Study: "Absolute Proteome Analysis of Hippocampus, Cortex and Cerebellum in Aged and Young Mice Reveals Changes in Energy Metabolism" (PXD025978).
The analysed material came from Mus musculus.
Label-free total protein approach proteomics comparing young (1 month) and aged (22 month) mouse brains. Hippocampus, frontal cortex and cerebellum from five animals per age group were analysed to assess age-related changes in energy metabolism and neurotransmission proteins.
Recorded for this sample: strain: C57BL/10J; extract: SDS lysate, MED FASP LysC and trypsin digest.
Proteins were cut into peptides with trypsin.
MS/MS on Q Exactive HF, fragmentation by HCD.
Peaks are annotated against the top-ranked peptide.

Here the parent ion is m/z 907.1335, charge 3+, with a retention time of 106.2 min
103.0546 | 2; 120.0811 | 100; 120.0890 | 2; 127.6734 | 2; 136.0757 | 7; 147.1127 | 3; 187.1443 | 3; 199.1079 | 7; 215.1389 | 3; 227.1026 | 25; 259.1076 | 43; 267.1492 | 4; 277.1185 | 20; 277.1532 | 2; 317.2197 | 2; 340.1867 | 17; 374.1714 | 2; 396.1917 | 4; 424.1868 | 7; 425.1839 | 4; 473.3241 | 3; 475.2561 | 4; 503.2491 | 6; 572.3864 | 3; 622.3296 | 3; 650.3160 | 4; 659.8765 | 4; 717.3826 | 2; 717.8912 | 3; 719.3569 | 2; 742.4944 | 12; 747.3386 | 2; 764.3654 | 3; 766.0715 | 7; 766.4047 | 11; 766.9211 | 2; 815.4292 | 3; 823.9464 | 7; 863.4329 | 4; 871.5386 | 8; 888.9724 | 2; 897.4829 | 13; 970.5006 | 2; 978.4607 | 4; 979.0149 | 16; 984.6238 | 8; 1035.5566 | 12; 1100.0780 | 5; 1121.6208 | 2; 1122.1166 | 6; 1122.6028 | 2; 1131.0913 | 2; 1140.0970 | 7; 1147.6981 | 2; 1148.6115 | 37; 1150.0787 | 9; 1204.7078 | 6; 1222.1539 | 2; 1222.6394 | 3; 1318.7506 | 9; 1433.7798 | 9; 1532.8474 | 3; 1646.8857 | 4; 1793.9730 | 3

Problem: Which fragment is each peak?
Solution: 147.1127 y1+ +K | 317.2197 y3+ +GL | 473.3241 y4+ +R | 572.3864 y5+ +V | 742.4944 y7+ +GL | 871.5386 y8+ +E | 984.6238 y9+ +L | 1147.6981 y10+ +Y | 1204.7078 y11+ +G | 1318.7506 y12+ +N | 659.8765 y12++ | 1433.7798 y13+ +D | 717.3826 y13++ | 1532.8474 y14+ +V | 766.9211 y14++ | 1646.8857 y15+ +N | 823.9464 y15++ | 1793.9730 y16+ +F | 897.4829 y16++ | 979.0149 y17++ +Y | 1035.5566 y18++ +L | 1100.0780 y19++ +E | 1148.6115 y20++ +P | 766.0715 y20+++ | 1222.1539 y21++ +F | 277.1185 b2+ +(ac)-SF | 424.1868 b3+ +F | 815.4292 y15-NH3++ | 888.9724 y16-NH3++ | 970.5006 y17-NH3++ | 1140.0970 y20-NH3++ | 259.1076 b2-H2O+ | 396.1917 a3+ | 199.1079 int(PE-CO) | 227.1026 int(PE) | 277.1532 int(LY) | 340.1867 int(PEL) | 374.1714 int(FPE) | 425.1839 int(YFN) | 503.2491 int(PELY) | 650.3160 int(PELYF) | 764.3654 int(PELYFN) | 120.0811 imm. F | 136.0757 imm. Y | 766.4047 y20+++ isotope

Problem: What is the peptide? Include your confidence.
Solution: (ac)-SFFPELYFNVDNGYLEGLVRGLK
How sure: confident, 99%